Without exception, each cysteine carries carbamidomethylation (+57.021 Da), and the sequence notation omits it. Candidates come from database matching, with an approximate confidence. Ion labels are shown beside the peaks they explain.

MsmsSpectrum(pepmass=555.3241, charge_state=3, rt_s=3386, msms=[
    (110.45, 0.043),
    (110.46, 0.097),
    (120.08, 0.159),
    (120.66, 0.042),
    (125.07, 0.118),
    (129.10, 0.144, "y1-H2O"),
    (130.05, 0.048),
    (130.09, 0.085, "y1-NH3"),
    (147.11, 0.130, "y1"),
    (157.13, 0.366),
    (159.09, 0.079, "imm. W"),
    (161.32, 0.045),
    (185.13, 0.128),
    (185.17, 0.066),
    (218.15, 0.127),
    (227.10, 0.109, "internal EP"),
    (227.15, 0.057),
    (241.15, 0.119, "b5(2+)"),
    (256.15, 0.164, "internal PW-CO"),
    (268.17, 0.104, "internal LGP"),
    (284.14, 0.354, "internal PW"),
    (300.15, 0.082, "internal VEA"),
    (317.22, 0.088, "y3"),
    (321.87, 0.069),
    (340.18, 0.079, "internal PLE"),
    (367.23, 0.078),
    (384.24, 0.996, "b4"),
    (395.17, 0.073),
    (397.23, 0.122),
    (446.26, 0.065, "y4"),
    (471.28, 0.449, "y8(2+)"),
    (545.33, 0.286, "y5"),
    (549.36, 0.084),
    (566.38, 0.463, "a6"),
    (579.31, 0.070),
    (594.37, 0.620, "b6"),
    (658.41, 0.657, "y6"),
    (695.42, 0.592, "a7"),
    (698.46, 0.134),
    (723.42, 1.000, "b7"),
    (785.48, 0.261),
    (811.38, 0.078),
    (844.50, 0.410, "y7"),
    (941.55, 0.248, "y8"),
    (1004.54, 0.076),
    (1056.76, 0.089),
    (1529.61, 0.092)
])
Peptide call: RGLGPLEPWLVEAVK (98%)
PTMs: none; Calculated mass: 1662.9457 Da; Cleavages seen: 10 of 14; Source protein: Protein phosphatase 1 regulatory subunit 15A (PPP1R15A, O75807); Residues: 37-51; Taxon: Homo sapiens; Stretches of unproven order: R1-G4, A13-V14

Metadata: The sample was taken from Homo sapiens. Fragmentation mode: HCD.